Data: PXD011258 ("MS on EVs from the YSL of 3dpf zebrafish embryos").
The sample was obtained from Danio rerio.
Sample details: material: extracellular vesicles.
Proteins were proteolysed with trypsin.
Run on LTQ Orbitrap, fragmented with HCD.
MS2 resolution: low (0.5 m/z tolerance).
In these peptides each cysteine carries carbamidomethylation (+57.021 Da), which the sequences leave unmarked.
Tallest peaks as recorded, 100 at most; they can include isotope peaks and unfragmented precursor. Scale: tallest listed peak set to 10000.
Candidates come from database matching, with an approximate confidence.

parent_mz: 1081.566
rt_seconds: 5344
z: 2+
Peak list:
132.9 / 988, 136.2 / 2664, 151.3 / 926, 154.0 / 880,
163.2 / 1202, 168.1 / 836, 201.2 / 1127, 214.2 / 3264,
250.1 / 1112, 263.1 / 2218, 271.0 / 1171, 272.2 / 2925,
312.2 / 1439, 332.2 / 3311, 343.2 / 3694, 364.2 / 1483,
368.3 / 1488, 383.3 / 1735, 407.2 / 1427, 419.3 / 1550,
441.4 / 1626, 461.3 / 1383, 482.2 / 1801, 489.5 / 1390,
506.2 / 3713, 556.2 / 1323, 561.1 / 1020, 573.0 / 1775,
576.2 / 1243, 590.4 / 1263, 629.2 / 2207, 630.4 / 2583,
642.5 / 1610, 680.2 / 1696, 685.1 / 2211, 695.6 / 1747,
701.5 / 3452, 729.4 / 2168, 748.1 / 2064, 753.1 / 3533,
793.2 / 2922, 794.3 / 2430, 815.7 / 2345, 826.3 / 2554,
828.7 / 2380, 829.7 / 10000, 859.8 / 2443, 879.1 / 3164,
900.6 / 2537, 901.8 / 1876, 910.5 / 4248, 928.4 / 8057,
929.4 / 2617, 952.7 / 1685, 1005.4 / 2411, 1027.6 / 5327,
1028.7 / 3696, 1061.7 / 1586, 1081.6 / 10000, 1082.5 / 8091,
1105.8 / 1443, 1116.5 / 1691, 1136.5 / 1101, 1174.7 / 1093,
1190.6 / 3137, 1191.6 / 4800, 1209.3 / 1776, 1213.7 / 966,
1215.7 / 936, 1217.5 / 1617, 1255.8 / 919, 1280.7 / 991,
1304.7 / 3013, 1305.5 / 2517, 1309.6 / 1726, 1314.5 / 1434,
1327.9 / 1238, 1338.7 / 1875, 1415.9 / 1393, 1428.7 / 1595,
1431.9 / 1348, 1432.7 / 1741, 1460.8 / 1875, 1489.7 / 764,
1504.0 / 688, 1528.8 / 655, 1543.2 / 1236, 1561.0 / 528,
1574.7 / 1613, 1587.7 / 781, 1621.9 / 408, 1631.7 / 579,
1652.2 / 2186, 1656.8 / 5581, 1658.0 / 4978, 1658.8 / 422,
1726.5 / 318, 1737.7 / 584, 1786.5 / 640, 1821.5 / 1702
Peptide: AAAEYPGAQLYVGGNAALIGQK (confidence 90%)
Mods: none; Molecular formula: C97H152N26O30; Explained intensity: 24%; Cleavages seen: 8 of 21; From protein: ADP-dependent glucokinase isoform X1 (adpgk, A0AC58IVE4); Position in protein: 145-166; Taxon: Danio rerio; Neutral mass: 2161.117 Da; Order taken from the database: P6-A8, Q9-L10, G13-I19, G20-K22
Assigned peaks: y10 (928.4), y17 (1656.8), y11 (1027.6), y10-H2O or y18 2+ (910.5), b5 (506.2), y11 M+1 (1028.7), b4 (343.2), y3 (332.2), b3 (214.2), y12 (1190.6), imm. Y (136.2), y10 M+1 (929.4), b12-NH3 (1217.5), y14 (1431.9), b17-NH3 (1587.7)